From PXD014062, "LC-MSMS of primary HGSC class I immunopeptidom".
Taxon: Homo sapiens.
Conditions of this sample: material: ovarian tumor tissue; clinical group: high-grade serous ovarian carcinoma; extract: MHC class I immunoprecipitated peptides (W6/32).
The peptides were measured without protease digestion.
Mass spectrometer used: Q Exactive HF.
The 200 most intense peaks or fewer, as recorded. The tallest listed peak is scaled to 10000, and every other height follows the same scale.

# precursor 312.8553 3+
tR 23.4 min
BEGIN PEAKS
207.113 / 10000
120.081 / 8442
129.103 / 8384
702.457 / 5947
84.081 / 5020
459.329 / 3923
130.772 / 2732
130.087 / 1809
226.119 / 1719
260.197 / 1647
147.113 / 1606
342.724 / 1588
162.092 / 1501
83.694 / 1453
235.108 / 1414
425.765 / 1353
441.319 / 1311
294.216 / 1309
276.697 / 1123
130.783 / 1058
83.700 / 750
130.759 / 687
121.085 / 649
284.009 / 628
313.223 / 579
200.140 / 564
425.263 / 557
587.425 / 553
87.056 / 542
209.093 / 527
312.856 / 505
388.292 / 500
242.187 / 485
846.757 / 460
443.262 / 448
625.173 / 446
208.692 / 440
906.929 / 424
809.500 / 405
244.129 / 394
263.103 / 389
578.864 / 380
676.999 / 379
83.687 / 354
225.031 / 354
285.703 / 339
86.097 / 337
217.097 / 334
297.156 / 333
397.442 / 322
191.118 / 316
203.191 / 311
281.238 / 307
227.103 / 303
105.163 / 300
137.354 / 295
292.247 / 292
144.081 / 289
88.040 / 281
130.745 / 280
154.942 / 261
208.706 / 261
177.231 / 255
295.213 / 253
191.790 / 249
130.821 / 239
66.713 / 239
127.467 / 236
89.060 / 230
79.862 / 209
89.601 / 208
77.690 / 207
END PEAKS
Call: SFDKAKLK
Match confidence: 99%
Molecular formula: C43H73N11O12; Calculated monoisotopic mass: 935.5440 Da; Protein match: Thymosin beta-10 (TMSB10, P63313)
Ions assigned: 147.11 (y1) | 260.20 (y2) | 388.29 (y3) | 459.33 (y4) | 587.43 (y5) | 294.22 (y5^2) | 702.46 (y6) | 425.26 (y7^2) | 235.11 (b2) | 129.10 (y1-H2O) | 130.09 (y1-NH3) | 242.19 (y2-H2O) | 441.32 (y4-H2O) | 285.70 (y5-NH3^2) | 342.72 (y6-H2O^2) | 217.10 (b2-H2O) | 207.11 (a2) | 312.86 (parent^3) | 200.14 (int(KA)) | 244.13 (int(DK)) | 263.10 (int(FD)) | 313.22 (int(AKL)) | 443.26 (int(DKAK)) | 84.08 (imm(K-NH3)) | 86.10 (imm(L/I)) | 88.04 (imm(D)) | 120.08 (imm(F)) | 121.09 (imm(F) isotope)